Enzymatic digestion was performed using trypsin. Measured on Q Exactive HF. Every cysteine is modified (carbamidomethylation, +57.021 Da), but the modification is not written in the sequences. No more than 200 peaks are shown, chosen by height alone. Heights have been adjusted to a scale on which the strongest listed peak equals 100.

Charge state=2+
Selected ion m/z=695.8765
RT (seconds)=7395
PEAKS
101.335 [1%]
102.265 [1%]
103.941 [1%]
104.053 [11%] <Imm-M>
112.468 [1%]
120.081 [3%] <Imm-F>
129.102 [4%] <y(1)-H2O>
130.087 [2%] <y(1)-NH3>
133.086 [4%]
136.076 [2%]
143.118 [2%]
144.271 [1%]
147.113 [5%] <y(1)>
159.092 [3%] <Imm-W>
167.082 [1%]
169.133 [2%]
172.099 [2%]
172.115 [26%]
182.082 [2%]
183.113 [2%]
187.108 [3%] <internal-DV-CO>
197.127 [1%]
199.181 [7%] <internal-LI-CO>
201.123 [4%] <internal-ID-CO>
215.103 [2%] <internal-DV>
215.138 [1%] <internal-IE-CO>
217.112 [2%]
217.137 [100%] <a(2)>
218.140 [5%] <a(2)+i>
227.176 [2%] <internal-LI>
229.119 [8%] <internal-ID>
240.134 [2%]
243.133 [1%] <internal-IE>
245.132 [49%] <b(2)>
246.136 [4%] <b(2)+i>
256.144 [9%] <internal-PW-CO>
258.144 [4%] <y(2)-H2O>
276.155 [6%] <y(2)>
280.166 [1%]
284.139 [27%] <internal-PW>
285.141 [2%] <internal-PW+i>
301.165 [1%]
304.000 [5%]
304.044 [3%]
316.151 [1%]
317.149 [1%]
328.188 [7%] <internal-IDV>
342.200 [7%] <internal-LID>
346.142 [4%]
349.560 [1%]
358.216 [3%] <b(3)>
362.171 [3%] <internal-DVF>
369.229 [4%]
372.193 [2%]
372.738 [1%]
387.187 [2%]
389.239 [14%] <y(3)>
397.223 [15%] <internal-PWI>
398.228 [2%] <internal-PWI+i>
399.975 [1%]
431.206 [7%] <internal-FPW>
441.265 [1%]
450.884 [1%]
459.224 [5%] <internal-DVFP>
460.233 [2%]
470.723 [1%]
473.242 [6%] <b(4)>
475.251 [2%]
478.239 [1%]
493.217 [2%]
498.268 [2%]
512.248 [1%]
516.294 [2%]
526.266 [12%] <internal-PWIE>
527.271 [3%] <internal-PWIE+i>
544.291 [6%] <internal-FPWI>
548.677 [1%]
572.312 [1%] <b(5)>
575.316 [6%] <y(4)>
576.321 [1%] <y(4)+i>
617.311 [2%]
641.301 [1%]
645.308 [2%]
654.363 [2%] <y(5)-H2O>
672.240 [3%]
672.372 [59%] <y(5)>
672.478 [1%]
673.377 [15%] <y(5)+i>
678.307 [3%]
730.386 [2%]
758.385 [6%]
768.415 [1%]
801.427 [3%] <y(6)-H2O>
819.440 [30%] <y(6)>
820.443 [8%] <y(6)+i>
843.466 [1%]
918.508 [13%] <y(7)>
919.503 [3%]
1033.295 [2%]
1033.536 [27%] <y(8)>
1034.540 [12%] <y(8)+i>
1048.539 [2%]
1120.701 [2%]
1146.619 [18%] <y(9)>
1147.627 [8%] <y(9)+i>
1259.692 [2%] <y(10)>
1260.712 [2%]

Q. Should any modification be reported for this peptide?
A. None.

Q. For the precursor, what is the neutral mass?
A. 1389.738 Da, obtained as 2 × (m/z − 1.00728).

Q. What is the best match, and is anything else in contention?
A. MLIDVFPWIEK (very strong, 99%)

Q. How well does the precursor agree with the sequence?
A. We calculate m/z 695.8756, so the error is +1.3 ppm.

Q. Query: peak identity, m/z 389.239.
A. That's y(3) at m/z 389.239, in other words the last 3 residues (IEK), charge 1+.